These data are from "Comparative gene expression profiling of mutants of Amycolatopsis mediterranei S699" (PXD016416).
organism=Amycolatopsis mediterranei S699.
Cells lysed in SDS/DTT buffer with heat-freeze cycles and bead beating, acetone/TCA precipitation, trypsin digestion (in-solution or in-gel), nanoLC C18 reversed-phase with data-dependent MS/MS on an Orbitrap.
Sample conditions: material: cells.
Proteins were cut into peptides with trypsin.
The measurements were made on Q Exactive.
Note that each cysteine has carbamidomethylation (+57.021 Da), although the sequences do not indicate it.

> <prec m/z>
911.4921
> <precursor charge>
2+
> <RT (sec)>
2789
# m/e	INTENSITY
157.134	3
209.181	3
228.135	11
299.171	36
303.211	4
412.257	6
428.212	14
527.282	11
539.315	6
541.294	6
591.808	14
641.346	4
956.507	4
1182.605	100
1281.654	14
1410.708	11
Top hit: INAIEVPEGAGPELEKR
Estimated probability: 0.90
Calculated monoisotopic mass: 1820.9632 Da
Precursor mass error: +3.5 ppm
Matched intensity: 91%
Bond coverage: 7 of 16
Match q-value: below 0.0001
Source protein: Antibiotic biosynthesis monooxygenase (RAM_44680, A0A9R0P6R0)
Protein's organism: Amycolatopsis mediterranei
Observed mass: 1820.970 Da
Residues whose order the peaks leave open: I1-N2, P7-E8, G9-E15, K16-R17
Explained peaks:
- 228.135: b2
- 299.171: b3
- 303.211: y2
- 412.257: b4
- 428.212: NAIE internal
- 541.294: b5
- 591.808: y11(2+)
- 641.346: y12(2+)
- 956.507: y9
- 1182.605: y11
- 1281.654: y12
- 1410.708: y13